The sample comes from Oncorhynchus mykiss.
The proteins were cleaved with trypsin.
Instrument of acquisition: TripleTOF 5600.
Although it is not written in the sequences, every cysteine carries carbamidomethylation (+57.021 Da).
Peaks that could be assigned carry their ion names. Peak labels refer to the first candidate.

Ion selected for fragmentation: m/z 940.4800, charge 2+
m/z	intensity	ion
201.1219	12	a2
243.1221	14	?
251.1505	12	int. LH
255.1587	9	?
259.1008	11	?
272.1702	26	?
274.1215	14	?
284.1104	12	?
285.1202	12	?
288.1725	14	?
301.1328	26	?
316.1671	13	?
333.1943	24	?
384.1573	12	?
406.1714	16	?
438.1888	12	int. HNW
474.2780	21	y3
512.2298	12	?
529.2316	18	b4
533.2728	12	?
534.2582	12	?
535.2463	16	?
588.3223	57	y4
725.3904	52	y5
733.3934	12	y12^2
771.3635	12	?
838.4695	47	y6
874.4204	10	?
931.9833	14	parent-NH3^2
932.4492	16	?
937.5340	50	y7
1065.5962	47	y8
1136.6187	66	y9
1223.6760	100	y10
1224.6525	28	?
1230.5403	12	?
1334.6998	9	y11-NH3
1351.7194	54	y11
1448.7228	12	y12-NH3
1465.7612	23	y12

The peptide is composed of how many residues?
Its length is 15 residues.

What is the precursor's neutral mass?
(m/z − 1.00728) × 2 = 1878.945 Da.

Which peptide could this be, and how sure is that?
IDWNQSAQVLHNWIR, probability 99%

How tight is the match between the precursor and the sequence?
Theoretical m/z = 940.4817, thus error = -1.8 ppm.